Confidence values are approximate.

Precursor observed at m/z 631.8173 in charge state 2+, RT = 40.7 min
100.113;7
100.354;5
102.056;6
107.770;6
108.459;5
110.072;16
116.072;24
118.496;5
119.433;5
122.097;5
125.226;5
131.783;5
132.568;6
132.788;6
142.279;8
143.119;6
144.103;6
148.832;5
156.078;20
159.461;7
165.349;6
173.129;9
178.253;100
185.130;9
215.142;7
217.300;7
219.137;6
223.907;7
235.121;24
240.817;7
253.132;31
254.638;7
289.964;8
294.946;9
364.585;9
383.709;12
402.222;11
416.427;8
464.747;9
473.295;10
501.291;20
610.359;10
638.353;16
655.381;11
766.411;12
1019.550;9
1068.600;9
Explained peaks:
156.078,y1 +H
253.132,y2 +P
402.222,b2 +(+229.16)-DG
501.291,b3 +V
638.353,b4 +H
766.411,b5 +Q
383.709,b5^2
235.121,y2-H2O
473.295,a3
610.359,a4
110.072,H immonium
Call: (+229.16)-DGVHQPM(+15.99)PH - probable; or (+229.16)-DGVHQP(+15.99)MPH - outside chance
Mods: a TMT 6/10/11-plex tag on the N-terminus and oxidation on M7
Formula: C51[13C]4H84N15[15N]O16S
Intensity explained: 34%
Cleavages seen: 6 of 8
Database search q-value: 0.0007
From protein: Prokaryotic membrane lipoprotein lipid attachment site profile (Dhaf_3190, B8G1F8)
Location: 398-406
Species: Desulfitobacterium hafniense
Neutral mass: 1261.620 Da

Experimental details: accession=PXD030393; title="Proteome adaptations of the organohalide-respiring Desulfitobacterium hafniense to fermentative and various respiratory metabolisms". Origin (species): Desulfitobacterium hafniense DCB-2. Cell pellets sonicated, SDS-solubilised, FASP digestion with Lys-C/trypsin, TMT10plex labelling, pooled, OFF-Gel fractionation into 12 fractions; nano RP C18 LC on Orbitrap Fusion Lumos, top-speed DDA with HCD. Sample conditions: strain: DCB-2; material: cells; extract: OFF-Gel peptide fraction; fraction: 08. Protein cleavage by trypsin. The spectra come from Orbitrap Fusion Lumos, and fragmentation was by HCD.